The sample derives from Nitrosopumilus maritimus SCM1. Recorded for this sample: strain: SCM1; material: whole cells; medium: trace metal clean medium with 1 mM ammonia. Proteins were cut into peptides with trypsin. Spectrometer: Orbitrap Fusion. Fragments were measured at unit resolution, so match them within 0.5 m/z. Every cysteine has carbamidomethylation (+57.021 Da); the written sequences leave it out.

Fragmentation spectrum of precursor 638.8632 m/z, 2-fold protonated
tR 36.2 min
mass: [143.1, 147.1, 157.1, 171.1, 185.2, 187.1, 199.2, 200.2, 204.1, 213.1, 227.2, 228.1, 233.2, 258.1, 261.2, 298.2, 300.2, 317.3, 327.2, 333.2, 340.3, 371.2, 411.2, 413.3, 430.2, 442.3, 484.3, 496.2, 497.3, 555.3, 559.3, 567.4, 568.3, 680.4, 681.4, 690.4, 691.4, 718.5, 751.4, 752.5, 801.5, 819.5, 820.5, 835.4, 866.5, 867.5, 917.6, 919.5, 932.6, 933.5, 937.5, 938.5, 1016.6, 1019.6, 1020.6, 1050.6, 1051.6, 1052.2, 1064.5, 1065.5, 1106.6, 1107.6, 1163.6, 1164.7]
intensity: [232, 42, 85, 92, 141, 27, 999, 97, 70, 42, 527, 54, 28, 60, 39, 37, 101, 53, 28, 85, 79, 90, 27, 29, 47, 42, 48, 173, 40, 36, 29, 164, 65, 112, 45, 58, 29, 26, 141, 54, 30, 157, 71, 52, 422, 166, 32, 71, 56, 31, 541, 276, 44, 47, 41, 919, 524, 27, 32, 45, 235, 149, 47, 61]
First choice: LILADALAYGEK
Confidence: near certain
Mods: none
Mass error: +3.4 ppm
Share of listed intensity explained: 67%
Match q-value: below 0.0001
Source protein: Probable cytosol aminopeptidase (pepA, A9A408)
Position in protein: 340-351
Organism: Nitrosopumilus maritimus
Precursor neutral mass: 1275.712 Da
Order not shown by the fragments: G10-E11
Peak identities: 147.1 (y1), 199.2 (a2), 227.2 (b2), 333.2 (y3), 340.3 (b3), 411.2 (b4), 496.2 (y4), 497.3 (y4 iso1), 567.4 (y5), 568.3 (y5 iso1), 680.4 (y6), 681.4 (y6 iso1), 751.4 (y7), 752.5 (y7 iso1), 866.5 (y8), 867.5 (y8 iso1), 919.5 (y9-H2O), 937.5 (y9), 938.5 (y9 iso1), 1050.6 (y10), 1051.6 (y10 iso1), 1163.6 (y11)